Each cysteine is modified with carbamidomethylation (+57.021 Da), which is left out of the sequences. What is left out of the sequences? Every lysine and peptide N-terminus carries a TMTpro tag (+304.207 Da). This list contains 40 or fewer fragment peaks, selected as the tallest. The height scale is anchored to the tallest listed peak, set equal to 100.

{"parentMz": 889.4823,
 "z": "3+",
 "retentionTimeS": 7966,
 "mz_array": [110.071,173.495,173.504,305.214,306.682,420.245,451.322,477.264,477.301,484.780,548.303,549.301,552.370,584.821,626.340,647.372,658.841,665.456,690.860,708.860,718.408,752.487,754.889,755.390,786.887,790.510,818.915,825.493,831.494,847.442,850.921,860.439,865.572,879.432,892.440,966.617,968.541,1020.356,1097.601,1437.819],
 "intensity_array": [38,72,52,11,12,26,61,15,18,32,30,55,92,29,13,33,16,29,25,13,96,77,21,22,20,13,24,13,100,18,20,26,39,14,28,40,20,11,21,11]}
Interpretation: DQVAIHEAM(ox)EQQTISITK 99%
Modifications: oxidation on M9 | Chemical formula: C102[13C]14H194N26[15N]4O38S | Calculated monoisotopic mass: 2665.4242 Da | Matched intensity: 67% | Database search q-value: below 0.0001 | Protein: DNA replication licensing factor MCM6 (Mcm6, P97311) | Location: 469-486 | Taxon: Mus musculus
Identified fragments:
  451.322 y1
  552.370 y2
  665.456 y3
  752.487 y4
  865.572 y5
  966.617 y6
  420.245 b1
  548.303 b2
  647.372 b3
  718.408 b4
  831.494 b5
  484.780 b6 2+
  1097.601 b7
  549.301 b7 2+
  584.821 b8 2+
  786.887 b11 2+
  850.921 b12 2+
  892.440 b13-H2O 2+
  110.071 imm H
  305.214 intact tag

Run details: Source organism: Mus musculus. enzyme=trypsin. How were the spectra acquired? On Orbitrap Fusion, using HCD.